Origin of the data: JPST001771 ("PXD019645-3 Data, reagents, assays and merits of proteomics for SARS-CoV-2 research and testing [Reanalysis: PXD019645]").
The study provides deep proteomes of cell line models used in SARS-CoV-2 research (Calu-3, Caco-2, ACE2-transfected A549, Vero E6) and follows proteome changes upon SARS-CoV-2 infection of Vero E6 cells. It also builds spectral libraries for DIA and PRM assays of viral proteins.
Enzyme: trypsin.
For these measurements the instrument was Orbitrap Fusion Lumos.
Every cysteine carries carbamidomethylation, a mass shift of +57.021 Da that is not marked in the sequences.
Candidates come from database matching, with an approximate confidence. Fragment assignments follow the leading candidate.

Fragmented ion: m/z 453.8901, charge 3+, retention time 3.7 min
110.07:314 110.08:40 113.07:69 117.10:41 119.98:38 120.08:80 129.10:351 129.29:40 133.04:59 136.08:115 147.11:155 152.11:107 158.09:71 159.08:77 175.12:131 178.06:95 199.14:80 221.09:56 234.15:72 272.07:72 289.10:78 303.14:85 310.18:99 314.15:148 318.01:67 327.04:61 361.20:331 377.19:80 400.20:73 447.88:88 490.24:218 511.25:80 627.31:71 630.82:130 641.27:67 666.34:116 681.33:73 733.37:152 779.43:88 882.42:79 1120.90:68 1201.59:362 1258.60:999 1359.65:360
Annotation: 1258.60 y10, 1201.59 y9, 1359.65 parent, 361.20 y2, 110.07 H immonium, 490.24 y3, 733.37 b7, 314.15 y4++, 175.12 y1, 136.08 Y immonium, 511.25 y8-NH3++, 377.19 int GYR, 882.42 y7, 159.08 b2, 158.09 y1-NH3, 221.09 int GY
Suggested sequence: TGYRPTGHEWR, probability 99%
Mods: none
Precursor error: +0.4 ppm
Explained intensity: 59%
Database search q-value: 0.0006
Measured neutral mass: 1358.648 Da